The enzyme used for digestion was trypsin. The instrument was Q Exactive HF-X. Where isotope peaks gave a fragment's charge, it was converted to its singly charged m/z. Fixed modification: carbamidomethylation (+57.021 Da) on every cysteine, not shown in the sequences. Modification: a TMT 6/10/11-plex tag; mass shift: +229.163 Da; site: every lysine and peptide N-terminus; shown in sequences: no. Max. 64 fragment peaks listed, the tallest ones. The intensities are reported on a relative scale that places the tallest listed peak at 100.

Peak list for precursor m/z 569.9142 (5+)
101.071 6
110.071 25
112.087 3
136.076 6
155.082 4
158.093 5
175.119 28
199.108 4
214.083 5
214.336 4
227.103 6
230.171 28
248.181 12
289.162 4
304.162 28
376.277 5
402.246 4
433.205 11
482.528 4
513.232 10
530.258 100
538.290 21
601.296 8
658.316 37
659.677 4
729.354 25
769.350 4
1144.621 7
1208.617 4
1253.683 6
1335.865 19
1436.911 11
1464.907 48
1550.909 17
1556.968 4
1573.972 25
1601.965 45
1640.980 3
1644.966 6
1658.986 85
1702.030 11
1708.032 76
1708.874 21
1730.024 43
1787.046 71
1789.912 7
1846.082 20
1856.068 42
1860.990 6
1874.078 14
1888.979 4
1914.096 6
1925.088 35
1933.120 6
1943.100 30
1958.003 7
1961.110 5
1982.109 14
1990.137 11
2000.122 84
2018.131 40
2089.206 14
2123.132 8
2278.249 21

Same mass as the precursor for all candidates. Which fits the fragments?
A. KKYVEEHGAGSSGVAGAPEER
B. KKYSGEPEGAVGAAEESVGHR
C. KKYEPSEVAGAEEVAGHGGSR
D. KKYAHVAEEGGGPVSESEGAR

A, sequence KKYVEEHGAGSSGVAGAPEER.

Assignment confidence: very strong, 99%
Peak identities: 175.119: y1, 304.162: y2, 433.205: y3, 530.258: y4, 601.296: y5, 658.316: y6, 729.354: y7, 1335.865: b5, 1464.907: b6, 1601.965: b7, 1658.986: b8, 1730.024: b9, 1787.046: b10, 1874.078: b11, 1961.110: b12, 2018.131: b13, 158.093: y1-NH3, 513.232: y4-NH3, 1640.980: b8-H2O, 1856.068: b11-H2O, 1943.100: b12-H2O, 2000.122: b13-H2O, 1436.911: a6, 1573.972: a7, 1702.030: a9, 1846.082: a11, 1933.120: a12, 1990.137: a13, 199.108: internal PE-CO, 227.103: internal PE, 110.071: imm H, 112.087: imm R-NH3, 136.076: imm Y, 230.171: cleaved tag